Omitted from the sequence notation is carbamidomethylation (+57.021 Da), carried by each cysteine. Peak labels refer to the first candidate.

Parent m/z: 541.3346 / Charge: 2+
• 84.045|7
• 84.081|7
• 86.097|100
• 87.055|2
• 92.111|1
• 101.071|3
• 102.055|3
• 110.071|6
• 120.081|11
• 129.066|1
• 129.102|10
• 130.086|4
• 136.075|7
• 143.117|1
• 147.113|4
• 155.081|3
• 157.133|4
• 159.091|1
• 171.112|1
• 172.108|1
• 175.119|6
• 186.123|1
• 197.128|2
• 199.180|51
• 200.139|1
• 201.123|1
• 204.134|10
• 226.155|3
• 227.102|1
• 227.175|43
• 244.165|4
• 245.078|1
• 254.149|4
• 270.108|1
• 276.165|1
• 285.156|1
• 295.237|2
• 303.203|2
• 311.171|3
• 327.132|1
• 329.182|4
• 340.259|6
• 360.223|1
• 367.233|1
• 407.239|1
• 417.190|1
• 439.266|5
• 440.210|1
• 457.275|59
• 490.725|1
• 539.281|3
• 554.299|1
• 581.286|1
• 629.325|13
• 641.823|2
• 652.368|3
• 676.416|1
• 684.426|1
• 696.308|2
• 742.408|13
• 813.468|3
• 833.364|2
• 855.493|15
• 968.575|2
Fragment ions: 84.08 is imm. K-NH3, 86.10 is imm. L/I, 129.10 is y1-H2O, 130.09 is y1-NH3, 143.12 is internal LG-CO, 147.11 is y1, 155.08 is internal PG, 171.11 is internal LG, 186.12 is y2-H2O, 199.18 is a2, 204.13 is y2, 227.18 is b2, 254.15 is internal PGV, 270.11 is internal GDP, 303.20 is y3, 311.17 is internal PGVG, 340.26 is b3, 360.22 is y4, 457.28 is y5, 629.33 is y7, 742.41 is y8, 855.49 is y9, 968.58 is y10
Best match: ILLLGDPGVGK, probability 0.99
Monoisotopic mass: 1080.6543 Da
Error: +0.3 ppm
Share of listed intensity explained: 77%
Protein: RHOT1 (MEDL_9871, A0A8S3QMG6)
Protein's organism: Mytilus edulis
Observed mass: 1080.655 Da

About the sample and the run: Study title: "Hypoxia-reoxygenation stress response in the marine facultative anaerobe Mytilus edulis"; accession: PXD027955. Sample: Mytilus edulis. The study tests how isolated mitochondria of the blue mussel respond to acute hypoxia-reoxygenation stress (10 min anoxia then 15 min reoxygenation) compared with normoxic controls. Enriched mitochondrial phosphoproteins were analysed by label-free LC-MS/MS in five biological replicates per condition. Conditions of this sample: material: digestive gland mitochondria; extract: phosphoprotein enrichment; treatment: normoxic control. Cleavage enzyme: trypsin. Instrument: Q Exactive.